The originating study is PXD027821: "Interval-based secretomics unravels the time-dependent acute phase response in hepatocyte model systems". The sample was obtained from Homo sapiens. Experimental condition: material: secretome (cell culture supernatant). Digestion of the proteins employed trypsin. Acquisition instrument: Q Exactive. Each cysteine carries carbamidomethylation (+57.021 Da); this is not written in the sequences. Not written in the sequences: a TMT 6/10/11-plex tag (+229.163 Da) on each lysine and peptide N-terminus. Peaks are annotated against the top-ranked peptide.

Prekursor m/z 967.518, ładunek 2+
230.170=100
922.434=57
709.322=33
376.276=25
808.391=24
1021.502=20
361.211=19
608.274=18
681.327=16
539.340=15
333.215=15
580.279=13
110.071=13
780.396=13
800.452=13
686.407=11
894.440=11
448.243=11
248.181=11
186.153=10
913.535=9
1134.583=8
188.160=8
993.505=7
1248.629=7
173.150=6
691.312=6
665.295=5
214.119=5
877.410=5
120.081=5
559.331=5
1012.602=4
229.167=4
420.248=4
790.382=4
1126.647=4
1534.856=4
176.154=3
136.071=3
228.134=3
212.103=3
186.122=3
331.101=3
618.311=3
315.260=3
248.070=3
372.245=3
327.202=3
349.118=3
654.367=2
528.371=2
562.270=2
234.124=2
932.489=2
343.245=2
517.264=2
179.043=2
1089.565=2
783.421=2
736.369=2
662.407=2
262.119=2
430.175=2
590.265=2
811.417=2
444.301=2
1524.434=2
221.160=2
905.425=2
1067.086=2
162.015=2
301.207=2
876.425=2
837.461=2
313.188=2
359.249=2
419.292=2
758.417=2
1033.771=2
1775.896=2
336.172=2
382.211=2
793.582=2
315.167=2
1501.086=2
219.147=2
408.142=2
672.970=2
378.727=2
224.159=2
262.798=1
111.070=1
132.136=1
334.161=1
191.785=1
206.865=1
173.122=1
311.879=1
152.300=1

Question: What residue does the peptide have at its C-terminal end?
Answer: K, that is, lysine.

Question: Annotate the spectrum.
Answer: 376.276 (y1 +K) | 539.340 (y2 +Y) | 686.407 (y3 +F) | 800.452 (y4 +N) | 913.535 (y5 +L) | 1012.602 (y6 +V) | 1126.647 (y7 +N) | 361.211 (b1 +M) | 448.243 (b2 +S) | 608.274 (b3 +C) | 709.322 (b4 +T) | 808.391 (b5 +V) | 922.434 (b6 +N) | 1021.502 (b7 +V) | 1134.583 (b8 +L) | 1248.629 (b9 +N) | 359.249 (y1-17) | 783.421 (y4-17) | 590.265 (b3-18) | 691.312 (b4-18) | 790.382 (b5-18) | 333.215 (a1) | 420.248 (a2) | 580.279 (a3) | 681.327 (a4) | 780.396 (a5) | 894.440 (a6) | 993.505 (a7) | 186.122 (VN-28 internal) | 214.119 (VN internal) | 228.134 (LN internal) | 234.124 (NF-28 internal) | 248.070 (SC internal) | 262.119 (NF internal) | 313.188 (VNV internal) | 315.167 (TVN internal) | 327.202 (NVL internal) | 349.118 (SCT internal) | 120.081 (F immonium) | 230.170 (intact tag)

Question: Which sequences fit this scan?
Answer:
1) MSCTVNVLNFYK (prob. 99%)

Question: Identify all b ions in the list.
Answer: b1, b2, b3, b4, b5, b6, b7, b8 and b9.

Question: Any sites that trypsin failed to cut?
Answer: There are none.

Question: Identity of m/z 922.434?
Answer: The peak at m/z 922.434 is b6: the first 6 residues (MSCTVN), charge 1+.

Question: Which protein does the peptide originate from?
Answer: Dedicator of cytokinesis protein 5 (DOCK5, Q9H7D0), residues 1221 to 1232; it is shared, with other genes numbering 1.